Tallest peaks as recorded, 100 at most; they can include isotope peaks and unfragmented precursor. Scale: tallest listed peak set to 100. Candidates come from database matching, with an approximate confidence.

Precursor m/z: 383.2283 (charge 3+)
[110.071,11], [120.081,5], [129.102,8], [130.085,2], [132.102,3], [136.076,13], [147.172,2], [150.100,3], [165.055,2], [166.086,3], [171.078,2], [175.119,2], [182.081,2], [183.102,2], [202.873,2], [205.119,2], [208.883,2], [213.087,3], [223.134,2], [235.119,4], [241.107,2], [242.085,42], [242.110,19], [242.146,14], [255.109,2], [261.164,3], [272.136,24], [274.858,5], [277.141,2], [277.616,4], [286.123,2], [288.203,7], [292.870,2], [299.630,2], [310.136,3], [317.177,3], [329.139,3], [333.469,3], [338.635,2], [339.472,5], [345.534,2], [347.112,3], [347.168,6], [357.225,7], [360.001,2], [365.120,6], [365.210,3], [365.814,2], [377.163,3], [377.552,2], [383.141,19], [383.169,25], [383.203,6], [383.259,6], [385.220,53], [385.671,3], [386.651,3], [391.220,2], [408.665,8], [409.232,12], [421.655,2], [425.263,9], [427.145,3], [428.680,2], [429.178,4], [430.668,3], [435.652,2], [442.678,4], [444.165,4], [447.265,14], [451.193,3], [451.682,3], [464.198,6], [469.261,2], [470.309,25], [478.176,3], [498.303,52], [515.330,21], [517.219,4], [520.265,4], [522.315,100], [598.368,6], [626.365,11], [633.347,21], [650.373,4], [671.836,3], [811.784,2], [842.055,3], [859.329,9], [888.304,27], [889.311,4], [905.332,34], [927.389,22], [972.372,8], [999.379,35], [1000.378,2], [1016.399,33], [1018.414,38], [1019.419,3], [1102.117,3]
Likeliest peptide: RDLLQPHRL, probability 0.99
Chemical formula: C50H86N18O13 | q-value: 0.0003 | Source protein: Protein O-glucosyltransferase 3 (POGLUT3, Q7Z4H8) | Location: 449-457 | Protein's organism: Homo sapiens | Order not shown by the fragments: R1-D2
Fragment assignments:
110.071,H immonium
132.102,y1
255.109,b2-NH3
272.136,b2
288.203,y2
317.177,y5-NH3^2
357.225,a3
377.552,precursor-NH3^3
385.220,b3
391.220,int. PHR
425.263,y3
470.309,a4
498.303,b4
522.315,y4
598.368,a5
626.365,b5
633.347,y5-NH3
650.373,y5

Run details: The sample was obtained from Homo sapiens. Experimental condition: material: primary tumor tissue (large intestine); clinical group: colorectal adenocarcinoma; extract: HLA class I peptides (W6/32 immunoprecipitation). The peptides were analyzed without enzymatic digestion. Data were collected on Orbitrap Ascend.